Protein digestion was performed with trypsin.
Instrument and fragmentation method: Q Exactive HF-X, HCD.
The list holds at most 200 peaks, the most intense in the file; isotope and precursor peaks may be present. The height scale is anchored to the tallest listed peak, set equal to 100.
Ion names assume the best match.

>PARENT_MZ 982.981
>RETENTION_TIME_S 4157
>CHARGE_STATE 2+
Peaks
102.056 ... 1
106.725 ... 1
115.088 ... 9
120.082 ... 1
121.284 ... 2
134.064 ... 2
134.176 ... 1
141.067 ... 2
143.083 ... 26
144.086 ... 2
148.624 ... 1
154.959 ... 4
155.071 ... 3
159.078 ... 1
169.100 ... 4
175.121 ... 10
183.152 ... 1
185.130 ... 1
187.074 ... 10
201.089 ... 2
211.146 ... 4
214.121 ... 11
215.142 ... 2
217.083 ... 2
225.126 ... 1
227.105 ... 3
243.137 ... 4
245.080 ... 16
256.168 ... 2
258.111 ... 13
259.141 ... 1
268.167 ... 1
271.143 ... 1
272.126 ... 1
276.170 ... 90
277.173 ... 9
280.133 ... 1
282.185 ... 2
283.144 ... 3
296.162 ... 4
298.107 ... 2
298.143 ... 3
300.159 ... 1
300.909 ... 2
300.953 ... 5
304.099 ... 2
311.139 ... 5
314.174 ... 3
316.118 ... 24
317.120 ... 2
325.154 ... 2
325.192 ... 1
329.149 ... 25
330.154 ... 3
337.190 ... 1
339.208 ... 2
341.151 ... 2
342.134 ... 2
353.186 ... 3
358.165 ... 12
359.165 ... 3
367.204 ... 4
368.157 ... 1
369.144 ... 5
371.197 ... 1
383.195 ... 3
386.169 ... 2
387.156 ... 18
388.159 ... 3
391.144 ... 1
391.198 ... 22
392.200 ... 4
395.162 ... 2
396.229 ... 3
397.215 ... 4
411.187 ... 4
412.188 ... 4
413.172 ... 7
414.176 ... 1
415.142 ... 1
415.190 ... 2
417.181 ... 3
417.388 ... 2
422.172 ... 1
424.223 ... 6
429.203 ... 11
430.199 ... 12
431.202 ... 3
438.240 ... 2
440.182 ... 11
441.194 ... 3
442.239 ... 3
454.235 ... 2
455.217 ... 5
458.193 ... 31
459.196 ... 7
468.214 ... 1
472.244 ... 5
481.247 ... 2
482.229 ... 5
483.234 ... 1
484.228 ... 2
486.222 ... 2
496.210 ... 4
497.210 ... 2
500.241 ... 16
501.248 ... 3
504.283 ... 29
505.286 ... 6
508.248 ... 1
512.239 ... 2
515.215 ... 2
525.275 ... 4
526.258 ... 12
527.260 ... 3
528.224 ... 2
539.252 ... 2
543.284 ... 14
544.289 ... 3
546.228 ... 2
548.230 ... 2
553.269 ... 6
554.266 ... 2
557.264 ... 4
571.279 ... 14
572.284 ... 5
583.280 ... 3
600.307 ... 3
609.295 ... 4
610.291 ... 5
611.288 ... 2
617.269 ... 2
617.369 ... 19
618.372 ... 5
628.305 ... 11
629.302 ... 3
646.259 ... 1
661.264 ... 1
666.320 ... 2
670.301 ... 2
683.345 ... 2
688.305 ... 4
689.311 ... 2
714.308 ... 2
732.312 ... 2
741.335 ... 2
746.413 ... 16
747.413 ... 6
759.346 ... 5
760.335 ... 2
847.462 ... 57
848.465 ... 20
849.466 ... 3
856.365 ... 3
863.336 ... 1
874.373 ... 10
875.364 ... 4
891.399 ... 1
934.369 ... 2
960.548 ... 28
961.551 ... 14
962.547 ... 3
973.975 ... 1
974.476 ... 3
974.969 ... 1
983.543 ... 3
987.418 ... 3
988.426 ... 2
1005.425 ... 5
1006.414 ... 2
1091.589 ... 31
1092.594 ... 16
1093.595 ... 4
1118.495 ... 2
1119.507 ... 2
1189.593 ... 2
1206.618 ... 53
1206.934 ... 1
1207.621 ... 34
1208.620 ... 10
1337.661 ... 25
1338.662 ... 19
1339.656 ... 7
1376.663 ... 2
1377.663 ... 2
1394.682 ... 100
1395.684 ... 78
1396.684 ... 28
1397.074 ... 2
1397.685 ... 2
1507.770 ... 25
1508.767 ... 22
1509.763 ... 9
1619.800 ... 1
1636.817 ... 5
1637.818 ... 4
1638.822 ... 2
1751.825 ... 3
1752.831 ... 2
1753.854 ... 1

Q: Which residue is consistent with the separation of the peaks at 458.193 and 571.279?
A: Measured gap 113.086 versus residue mass 113.084: a match to leucine or isoleucine (L/I).

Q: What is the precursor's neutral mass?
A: The expression (m/z − 1.00728) × 2 evaluates to 1963.947 Da.

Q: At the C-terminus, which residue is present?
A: R, arginine.

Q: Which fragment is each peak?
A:
imm. E	102.056
a2+	115.088
b2+	143.083
b2+ iso1	144.086
AD-CO internal	159.078
y1+	175.121
AD internal	187.074
b3+	214.121
IT internal	215.142
DT internal	217.083
EL-H2O internal	225.126
EL internal	243.137
DE internal	245.080
AAD internal	258.111
y2-NH3+	259.141
y2+	276.170
y2+ iso1	277.173
ADE-H2O internal	298.107
ELG internal	300.159
GMD internal	304.099
b4-H2O+	311.139
ADE internal	316.118
ADE internal iso1	317.120
b4+	329.149
b4+ iso1	330.154
DEL internal	358.165
AADE internal	387.156
AADE internal iso1	388.159
y3+	391.198
y3+ iso1	392.200
DELG internal	415.190
ADEL internal	429.203
a5+	430.199
ELGM internal	431.202
b5-H2O+	440.182
b5+	458.193
b5+ iso1	459.196
y4+	504.283
y4+ iso1	505.286
a6+	543.284
a6+ iso1	544.289
b6-H2O+	553.269
b6+	571.279
b6+ iso1	572.284
a7+	600.307
b7-H2O+	610.291
y5+	617.369
y5+ iso1	618.372
b7+	628.305
b8-H2O+	741.335
y6+	746.413
y6+ iso1	747.413
b8+	759.346
y7+	847.462
y7+ iso1	848.465
y7+ iso2	849.466
b9-H2O+	856.365
b9+	874.373
y8+	960.548
y8+ iso1	961.551
y8+ iso2	962.547
prec-H2O++	973.975
prec-NH3++	974.476
prec-NH3++ iso1	974.969
y9+	1091.589
y9+ iso1	1092.594
y9+ iso2	1093.595
b11+	1118.495
b11+ iso1	1119.507
y10-NH3+	1189.593
y10+	1206.618
y10+ iso1	1207.621
y10+ iso2	1208.620
y11+	1337.661
y11+ iso1	1338.662
y11+ iso2	1339.656
y12-H2O+	1376.663
y12-H2O+ iso1	1377.663
y12+	1394.682
y12+ iso1	1395.684
y12+ iso2	1396.684
y12+ iso3	1397.685
y13+	1507.770
y13+ iso1	1508.767
y13+ iso2	1509.763
y14-NH3+	1619.800
y14+	1636.817
y14+ iso1	1637.818
y14+ iso2	1638.822
y15+	1751.825
y15+ iso1	1752.831

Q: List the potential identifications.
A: AAADELGMDMITEILDTR
How sure: 99%
Other possibilities: n/a

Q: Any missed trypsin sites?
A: No, none.